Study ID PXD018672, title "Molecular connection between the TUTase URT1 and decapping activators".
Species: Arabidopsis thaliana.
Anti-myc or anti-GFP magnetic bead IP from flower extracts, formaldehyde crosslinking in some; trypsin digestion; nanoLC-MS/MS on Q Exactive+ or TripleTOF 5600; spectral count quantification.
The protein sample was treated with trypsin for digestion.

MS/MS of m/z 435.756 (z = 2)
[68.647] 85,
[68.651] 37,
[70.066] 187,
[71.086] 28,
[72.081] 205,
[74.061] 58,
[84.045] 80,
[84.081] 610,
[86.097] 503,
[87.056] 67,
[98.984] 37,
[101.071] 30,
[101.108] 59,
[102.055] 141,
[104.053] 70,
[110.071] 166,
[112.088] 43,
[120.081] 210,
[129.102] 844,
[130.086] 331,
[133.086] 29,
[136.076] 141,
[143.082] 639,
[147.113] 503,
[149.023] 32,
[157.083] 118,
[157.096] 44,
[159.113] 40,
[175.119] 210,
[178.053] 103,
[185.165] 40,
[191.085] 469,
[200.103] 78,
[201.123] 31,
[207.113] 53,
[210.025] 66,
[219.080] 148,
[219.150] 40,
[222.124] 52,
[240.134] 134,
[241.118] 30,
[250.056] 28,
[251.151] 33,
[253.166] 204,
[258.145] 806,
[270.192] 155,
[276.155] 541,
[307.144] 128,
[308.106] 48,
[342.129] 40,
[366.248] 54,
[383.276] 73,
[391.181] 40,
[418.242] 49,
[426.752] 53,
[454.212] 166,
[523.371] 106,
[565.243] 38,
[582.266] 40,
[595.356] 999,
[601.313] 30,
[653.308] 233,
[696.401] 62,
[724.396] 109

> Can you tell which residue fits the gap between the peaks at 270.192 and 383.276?
Observed difference: 113.084. Matching residue: leucine or isoleucine (L/I). Residue mass: 113.084.

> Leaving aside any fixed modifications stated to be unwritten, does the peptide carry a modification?
No modification to report.

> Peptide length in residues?
Length: 7 residues.

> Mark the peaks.
70.066 -> imm P | 84.045 -> imm E-H2O | 84.081 -> imm K-NH3 | 86.097 -> imm L/I | 101.108 -> imm K | 102.055 -> imm E | 112.088 -> imm R-NH3 | 129.102 -> y(1)-H2O | 130.086 -> y(1)-NH3 | 147.113 -> y(1) | 253.166 -> b(2)-NH3 | 258.145 -> y(2)-H2O | 270.192 -> b(2) | 276.155 -> y(2) | 342.129 -> internal PDE | 366.248 -> b(3)-NH3 | 383.276 -> b(3) | 391.181 -> y(3) | 426.752 -> p-H2O 2+ | 595.356 -> b(5) | 601.313 -> y(5) | 696.401 -> a(6) | 724.396 -> b(6)

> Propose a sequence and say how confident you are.
IRIPDEK
Confidence in the match: 99%
Next best: none

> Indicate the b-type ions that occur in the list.
b2, b3, b5 and b6.

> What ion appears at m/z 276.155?
The peak at m/z 276.155 is y(2): the last 2 residues (EK), charge 1+.